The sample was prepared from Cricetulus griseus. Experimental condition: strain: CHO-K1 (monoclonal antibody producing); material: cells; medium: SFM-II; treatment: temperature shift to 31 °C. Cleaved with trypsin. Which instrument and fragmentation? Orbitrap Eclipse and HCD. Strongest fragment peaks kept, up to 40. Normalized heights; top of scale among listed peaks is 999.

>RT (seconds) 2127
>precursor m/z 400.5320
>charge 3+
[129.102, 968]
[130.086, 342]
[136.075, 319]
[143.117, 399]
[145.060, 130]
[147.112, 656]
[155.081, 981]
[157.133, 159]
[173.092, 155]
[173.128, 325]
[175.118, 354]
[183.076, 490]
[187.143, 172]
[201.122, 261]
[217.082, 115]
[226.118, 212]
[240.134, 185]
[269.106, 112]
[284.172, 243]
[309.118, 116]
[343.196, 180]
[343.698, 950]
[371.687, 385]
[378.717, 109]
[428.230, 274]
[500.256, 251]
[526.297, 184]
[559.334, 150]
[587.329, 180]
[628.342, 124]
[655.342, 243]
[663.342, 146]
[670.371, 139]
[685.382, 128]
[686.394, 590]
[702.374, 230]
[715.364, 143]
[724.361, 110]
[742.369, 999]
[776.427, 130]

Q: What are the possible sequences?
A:
- EAGSISEELHK	almost certain

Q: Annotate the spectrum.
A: y1 = 147.112, y2 = 284.172, y4 = 526.297, y5 = 655.342, y6 = 742.369, y6^2+ = 371.687, y7^2+ = 428.230, y9^2+ = 500.256, y1-H2O = 129.102, y1-NH3 = 130.086, y6-H2O = 724.361, b2-H2O = 183.076, a2 = 173.092

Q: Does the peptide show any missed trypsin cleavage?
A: No.

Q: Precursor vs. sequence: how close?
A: Error in ppm: -7.3 (calculated m/z 400.5349).

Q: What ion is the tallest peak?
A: At m/z 742.369: y6, corresponding to the last 6 residues (SEELHK), charge 1+.

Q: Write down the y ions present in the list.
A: y1, y2, y4, y5, y6, y7 and y9.